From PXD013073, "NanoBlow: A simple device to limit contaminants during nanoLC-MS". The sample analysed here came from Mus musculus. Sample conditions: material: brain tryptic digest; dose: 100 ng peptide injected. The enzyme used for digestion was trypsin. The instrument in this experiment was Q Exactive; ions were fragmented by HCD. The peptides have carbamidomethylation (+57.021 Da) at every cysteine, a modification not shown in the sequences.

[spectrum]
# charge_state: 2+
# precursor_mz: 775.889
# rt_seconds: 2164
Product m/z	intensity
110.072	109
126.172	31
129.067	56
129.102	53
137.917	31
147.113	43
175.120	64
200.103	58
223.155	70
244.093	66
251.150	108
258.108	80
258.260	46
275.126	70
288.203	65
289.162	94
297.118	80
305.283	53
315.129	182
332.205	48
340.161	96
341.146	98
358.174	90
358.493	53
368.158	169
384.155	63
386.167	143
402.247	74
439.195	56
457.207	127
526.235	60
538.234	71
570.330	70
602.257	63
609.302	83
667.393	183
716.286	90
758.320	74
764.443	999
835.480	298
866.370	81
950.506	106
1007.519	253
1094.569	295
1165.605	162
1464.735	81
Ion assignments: 129.067 [b2], 175.120 [y1], 200.103 [b3], 244.093 [int GAD], 258.108 [int ADA], 289.162 [y3], 297.118 [b4-H2O], 315.129 [b4], 341.146 [int GDAP], 358.174 [a5], 368.158 [b5-H2O], 386.167 [b5], 402.247 [y4], 439.195 [b6-H2O], 457.207 [b6], 526.235 [b7-H2O], 570.330 [y6], 667.393 [y7], 716.286 [b9], 764.443 [y8], 835.480 [y9], 866.370 [b11-H2O], 950.506 [y10], 1007.519 [y11], 1094.569 [y12], 1165.605 [y13]
ID: AGADAASGDAPPPALGGR, secure, 99%
Chemical formula: C64H103N21O24 | Calculated monoisotopic mass: 1549.7485 Da | Backbone bonds with an ion: 14 of 17 | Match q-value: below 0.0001 | Source protein: Inactive phospholipase C-like protein 1 (Plcl1, Q3USB7) | Residues: 25-42 | Organism: Mus musculus | Observed mass: 1549.763 Da